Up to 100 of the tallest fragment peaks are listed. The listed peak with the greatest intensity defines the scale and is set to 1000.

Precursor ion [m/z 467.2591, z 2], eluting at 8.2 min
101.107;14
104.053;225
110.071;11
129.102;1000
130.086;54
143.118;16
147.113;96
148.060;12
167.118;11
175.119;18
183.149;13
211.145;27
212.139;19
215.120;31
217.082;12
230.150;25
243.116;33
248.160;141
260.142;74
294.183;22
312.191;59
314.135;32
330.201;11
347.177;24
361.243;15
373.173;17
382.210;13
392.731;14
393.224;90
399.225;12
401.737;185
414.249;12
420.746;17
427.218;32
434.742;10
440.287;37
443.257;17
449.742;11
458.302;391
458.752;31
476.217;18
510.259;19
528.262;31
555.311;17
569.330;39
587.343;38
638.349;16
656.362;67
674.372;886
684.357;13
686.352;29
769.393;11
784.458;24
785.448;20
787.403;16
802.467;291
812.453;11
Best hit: MKSEPLTK (99%)
Error: +3.8 ppm | Bond coverage: 7 of 7 | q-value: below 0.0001
Explained peaks: 147.11: y1, 248.16: y2, 361.24: y3, 458.30: y4, 587.34: y5, 674.37: y6, 802.47: y7, 401.74: y7^2, 260.14: b2, 347.18: b3, 476.22: b4, 686.35: b6, 787.40: b7, 129.10: y1-18, 130.09: y1-17, 230.15: y2-18, 440.29: y4-18, 569.33: y5-18, 656.36: y6-18, 784.46: y7-18, 785.45: y7-17, 392.73: y7-18^2, 393.22: y7-17^2, 243.12: b2-17, 769.39: b7-18, 183.15: internal-PL-28, 211.15: internal-PL, 217.08: internal-SE, 294.18: internal-PLT-18, 312.19: internal-PLT, 314.14: internal-SEP, 427.22: internal-SEPL, 101.11: imm. K, 104.05: imm. M

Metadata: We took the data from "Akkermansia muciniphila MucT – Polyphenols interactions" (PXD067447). Biological source: Akkermansia muciniphila ATCC BAA-835. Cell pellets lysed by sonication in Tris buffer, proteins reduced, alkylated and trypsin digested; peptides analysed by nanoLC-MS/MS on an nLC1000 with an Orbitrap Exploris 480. Proteins were subjected to digestion with trypsin. The fragmentation method was HCD, and the measurements were made on Orbitrap Exploris 480.